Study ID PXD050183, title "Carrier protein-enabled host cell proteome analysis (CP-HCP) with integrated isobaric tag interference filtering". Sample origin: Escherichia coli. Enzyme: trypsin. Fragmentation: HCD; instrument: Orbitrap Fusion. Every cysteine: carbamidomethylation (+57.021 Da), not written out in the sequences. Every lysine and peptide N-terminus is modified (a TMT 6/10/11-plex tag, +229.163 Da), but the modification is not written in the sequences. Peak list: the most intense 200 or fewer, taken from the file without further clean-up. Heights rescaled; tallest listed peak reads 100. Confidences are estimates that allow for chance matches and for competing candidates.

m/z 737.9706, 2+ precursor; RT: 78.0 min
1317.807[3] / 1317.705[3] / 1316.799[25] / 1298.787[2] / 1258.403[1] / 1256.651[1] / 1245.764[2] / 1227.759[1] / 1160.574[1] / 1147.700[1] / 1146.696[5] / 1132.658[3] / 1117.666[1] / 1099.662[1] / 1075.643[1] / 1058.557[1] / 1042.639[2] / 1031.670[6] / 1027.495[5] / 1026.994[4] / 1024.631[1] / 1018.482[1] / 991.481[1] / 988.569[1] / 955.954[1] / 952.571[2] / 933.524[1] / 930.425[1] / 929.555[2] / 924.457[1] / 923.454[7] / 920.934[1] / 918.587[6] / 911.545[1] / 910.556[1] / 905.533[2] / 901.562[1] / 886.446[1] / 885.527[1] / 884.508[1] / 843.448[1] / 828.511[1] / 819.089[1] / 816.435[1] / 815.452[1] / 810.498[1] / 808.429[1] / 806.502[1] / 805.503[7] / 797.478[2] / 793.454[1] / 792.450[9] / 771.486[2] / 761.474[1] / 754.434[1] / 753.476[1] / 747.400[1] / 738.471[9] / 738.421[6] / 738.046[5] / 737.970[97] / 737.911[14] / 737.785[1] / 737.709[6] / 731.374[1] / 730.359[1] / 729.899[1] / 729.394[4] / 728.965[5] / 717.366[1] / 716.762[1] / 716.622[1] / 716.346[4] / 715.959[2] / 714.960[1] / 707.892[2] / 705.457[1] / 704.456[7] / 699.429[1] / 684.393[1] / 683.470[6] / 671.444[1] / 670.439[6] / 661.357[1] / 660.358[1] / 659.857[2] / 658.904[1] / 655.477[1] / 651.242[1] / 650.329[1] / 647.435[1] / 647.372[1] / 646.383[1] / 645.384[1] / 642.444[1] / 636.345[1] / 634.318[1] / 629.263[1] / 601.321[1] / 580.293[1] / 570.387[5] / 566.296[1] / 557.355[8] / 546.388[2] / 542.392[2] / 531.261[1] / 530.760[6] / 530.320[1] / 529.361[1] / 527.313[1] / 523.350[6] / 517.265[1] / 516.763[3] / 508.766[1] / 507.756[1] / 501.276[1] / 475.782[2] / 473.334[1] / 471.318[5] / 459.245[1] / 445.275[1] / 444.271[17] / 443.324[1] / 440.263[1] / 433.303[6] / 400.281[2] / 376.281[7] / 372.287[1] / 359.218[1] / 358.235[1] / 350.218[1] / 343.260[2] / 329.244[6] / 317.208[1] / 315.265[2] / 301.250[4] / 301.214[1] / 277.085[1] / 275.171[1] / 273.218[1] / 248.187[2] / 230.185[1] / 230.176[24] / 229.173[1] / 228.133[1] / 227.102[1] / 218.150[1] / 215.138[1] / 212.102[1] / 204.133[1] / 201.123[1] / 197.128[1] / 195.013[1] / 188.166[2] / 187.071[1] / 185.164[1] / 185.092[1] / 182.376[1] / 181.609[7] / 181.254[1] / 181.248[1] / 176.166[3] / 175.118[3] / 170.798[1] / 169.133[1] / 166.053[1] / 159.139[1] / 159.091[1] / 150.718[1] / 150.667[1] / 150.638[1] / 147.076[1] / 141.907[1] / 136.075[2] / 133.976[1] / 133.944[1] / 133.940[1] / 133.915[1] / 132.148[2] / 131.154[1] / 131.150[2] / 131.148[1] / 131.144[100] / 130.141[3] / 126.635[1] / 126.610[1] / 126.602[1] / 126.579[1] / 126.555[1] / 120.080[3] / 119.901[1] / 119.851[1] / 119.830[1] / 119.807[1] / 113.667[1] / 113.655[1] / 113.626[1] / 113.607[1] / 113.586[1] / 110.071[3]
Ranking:
1. VDIITGTLGK: 99%
Formula: C61[13C]8H121N13[15N]2O19
Calculated mass: 1473.9172 Da
Matched intensity: 52%
Backbone bonds with an ion: 9 of 9
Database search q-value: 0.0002
Taxon: Escherichia coli
Observed mass: 1473.927 Da
Ion assignments:
- 130.141: reporter
- 131.144: reporter
- 131.148: reporter
- 131.150: reporter
- 301.250: a1
- 329.244: b1
- 376.281: y1
- 433.303: y2
- 444.271: b2
- 445.275: b2 13C
- 529.361: a3
- 546.388: y3
- 557.355: b3
- 642.444: a4
- 647.435: y4
- 670.439: b4
- 671.444: b4 13C
- 704.456: y5
- 705.457: y5 13C
- 728.965: precursor-18(2+)
- 737.970: precursor(2+)
- 738.471: precursor(2+) 13C
- 753.476: b5-18
- 771.486: b5
- 805.503: y6
- 806.502: y6 13C
- 810.498: b6-18
- 828.511: b6
- 901.562: y7-17
- 911.545: b7-18
- 918.587: y7
- 929.555: b7
- 1024.631: b8-18
- 1031.670: y8
- 1042.639: b8
- 1099.662: b9
- 1146.696: y9
- 1147.700: y9 13C